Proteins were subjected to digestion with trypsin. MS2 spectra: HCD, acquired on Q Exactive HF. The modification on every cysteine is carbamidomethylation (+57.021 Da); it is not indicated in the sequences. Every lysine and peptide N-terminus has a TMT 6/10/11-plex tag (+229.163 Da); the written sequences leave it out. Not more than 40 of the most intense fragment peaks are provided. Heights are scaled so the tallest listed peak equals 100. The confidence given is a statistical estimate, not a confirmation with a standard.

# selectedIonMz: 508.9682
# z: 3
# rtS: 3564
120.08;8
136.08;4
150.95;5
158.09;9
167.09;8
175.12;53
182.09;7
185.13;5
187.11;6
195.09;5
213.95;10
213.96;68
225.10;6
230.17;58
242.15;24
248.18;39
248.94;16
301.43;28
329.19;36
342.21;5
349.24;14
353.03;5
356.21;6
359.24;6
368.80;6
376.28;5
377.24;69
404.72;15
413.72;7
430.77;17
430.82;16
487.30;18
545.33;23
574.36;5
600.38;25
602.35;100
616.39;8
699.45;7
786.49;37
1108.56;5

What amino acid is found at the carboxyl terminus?
That is arginine (R).

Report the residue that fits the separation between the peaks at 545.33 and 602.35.
The residue mass of glycine (G) is 57.02, which matches the gap of 57.02.

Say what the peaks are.
175.12 (y1 +R); 359.24 (y3 +LA); 487.30 (y4 +Q); 600.38 (y5 +I); 699.45 (y6 +V); 786.49 (y7 +S); 377.24 (b1 +F); 545.33 (b3 +PA); 602.35 (b4 +G); 413.72 (b6(2+) +HS); 158.09 (y1-NH3); 342.21 (y3-NH3); 404.72 (b6-H2O(2+)); 349.24 (a1); 574.36 (a4); 167.09 (internal GH-CO); 185.13 (internal LA); 187.11 (internal SV); 195.09 (internal GH); 225.10 (internal HS); 242.15 (internal IQ); 120.08 (immonium F); 230.17 (intact tag)

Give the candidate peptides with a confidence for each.
FPAGHSVIQLAR, probability 0.99